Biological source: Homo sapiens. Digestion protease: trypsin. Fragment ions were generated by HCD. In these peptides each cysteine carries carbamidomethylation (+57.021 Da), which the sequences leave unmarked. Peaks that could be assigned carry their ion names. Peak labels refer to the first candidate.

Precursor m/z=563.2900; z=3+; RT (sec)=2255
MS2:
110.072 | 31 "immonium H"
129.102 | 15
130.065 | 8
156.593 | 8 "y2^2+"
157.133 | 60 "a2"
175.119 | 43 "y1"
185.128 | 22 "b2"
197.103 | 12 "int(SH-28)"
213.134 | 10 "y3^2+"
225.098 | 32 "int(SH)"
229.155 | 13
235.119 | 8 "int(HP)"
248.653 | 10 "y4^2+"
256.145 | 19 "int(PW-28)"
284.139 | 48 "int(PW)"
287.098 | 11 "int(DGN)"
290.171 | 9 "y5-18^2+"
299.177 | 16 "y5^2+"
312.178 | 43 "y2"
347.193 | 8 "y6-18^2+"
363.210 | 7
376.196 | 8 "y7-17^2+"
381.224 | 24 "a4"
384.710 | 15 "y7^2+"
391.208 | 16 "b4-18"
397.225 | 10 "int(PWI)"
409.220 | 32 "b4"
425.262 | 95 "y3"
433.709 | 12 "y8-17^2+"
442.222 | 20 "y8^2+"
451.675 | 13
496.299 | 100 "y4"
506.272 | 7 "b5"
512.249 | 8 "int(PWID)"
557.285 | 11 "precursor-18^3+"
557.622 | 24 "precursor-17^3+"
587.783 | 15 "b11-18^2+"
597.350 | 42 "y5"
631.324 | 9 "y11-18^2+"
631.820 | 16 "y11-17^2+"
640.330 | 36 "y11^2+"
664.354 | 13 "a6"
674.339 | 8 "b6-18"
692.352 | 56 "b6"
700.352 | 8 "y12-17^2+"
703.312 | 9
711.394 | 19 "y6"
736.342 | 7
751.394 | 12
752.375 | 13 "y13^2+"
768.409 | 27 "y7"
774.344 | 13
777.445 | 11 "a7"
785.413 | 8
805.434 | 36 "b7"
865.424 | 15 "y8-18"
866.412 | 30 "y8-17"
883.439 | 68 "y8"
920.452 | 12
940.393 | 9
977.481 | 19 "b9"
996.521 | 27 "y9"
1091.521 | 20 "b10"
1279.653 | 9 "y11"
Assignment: ALSHPWIDGNTALHR 0.90
Molecular formula: C75H114N24O21 | Theoretical neutral mass: 1686.8590 Da | Mass error: -6.4 ppm | Explained intensity: 91% | Bond coverage: 12 of 14 | Protein match: Calcium/calmodulin-dependent protein kinase type 1G (CAMK1G, Q96NX5) | Precursor neutral mass: 1686.848 Da | Order not shown by the fragments: A1-L2, S3-H4